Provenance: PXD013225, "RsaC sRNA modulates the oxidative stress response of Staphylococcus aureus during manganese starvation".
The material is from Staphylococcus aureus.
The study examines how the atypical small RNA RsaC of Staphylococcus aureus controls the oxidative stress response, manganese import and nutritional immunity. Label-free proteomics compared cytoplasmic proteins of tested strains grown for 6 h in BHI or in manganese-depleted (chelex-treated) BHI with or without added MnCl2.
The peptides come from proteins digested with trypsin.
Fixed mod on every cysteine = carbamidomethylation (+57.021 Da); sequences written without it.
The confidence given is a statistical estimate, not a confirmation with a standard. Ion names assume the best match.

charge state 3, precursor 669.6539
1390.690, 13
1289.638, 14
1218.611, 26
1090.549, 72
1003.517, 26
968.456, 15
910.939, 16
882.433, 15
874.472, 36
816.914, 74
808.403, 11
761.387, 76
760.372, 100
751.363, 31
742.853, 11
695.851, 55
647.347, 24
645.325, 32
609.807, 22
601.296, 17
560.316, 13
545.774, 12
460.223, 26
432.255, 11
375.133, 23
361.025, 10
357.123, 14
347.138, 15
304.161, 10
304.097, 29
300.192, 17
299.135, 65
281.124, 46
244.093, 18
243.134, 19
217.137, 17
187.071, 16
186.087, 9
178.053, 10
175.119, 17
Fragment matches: y1+ +R (175.119); y2+ +E (304.161); y3+ +K (432.255); y4+ +Q (560.316); y5+ +S (647.347); y6+ +N (761.387); y7+ +I (874.472); y8+ +E (1003.517); y9+ +S (1090.549); y9++ (545.774); y10+ +Q (1218.611); y10++ (609.807); y11+ +A (1289.638); y11++ (645.325); y12+ +T (1390.690); y12++ (695.851); y13++ +E (760.372); y14++ +I (816.914); y15++ +M (882.433); y16++ +G (910.939); y17++ +N(deam) (968.456); b2+ +AN(deam) (187.071); b3+ +G (244.093); b4+ +M (375.133); y10-NH3++ (601.296); y13-H2O++ (751.363); y14-NH3++ (808.403); b4-H2O+ (357.123); a4+ (347.138); int(IE) (243.134); int(N(deam)GM) (304.097)
Leading candidate: AN(deam)GMIETAQSEINSQKER
How sure: near certain, 98%
Also possible: none
Calculated monoisotopic mass: 2005.9375 Da | Precursor error: +1.2 ppm | Intensity explained: 80% | Bonds covered: 17 of 17 | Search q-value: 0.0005 | Source protein: ATP synthase subunit b (atpF, Q99SF1) | Taxon: Staphylococcus aureus